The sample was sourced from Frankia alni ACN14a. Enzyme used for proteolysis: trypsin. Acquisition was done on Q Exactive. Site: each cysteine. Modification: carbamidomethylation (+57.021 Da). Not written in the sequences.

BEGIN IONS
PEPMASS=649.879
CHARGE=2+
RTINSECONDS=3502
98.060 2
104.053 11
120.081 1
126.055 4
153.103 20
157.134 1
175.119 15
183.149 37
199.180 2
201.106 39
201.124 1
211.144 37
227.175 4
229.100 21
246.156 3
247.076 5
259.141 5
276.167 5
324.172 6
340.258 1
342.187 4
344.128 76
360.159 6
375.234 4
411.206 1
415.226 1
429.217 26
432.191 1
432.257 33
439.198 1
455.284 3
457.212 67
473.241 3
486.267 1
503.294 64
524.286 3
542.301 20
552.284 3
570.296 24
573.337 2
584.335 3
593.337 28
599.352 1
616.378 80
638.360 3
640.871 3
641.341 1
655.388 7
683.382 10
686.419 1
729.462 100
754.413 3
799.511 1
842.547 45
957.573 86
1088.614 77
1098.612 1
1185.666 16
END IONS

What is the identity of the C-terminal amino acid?
R (arginine).

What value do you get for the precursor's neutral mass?
1297.743 Da, from (m/z − 1.00728) × 2.

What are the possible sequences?
* LPMDILLAGVTR	high, 99%

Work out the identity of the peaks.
{"y1 +R": 175.119, "y2 +T": 276.167, "y3 +V": 375.234, "y4 +G": 432.257, "y5 +A": 503.294, "y6 +L": 616.378, "y7 +L": 729.462, "y8 +I": 842.547, "y9 +D": 957.573, "y10 +M": 1088.614, "y11 +P": 1185.666, "y11 2+": 593.337, "b2 +LP": 211.144, "b3 +M": 342.187, "b4 +D": 457.212, "b5 +I": 570.296, "b6 +L": 683.382, "y2-NH3": 259.141, "y4-NH3": 415.226, "y5-NH3": 486.267, "y6-NH3": 599.352, "y11-H2O 2+": 584.335, "b3-H2O": 324.172, "b4-H2O": 439.198, "b5-H2O": 552.284, "a2": 183.149, "a4": 429.217, "a5": 542.301, "a6": 655.388, "precursor-H2O 2+": 640.871, "int IL-CO": 199.180, "int PM-CO": 201.106, "int VT": 201.124, "int IL": 227.175, "int PM": 229.100, "int MD": 247.076, "int ILL": 340.258, "int PMD": 344.128, "int MDI": 360.159, "int DILL": 455.284, "int MDIL": 473.241, "imm M": 104.053}

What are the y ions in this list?
y1, y2, y3, y4, y5, y6, y7, y8, y9, y10 and y11.

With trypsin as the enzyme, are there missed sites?
None present.

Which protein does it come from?
Arginine biosynthesis bifunctional protein ArgJ (argJ, Q0RFA7), residues 116 to 127.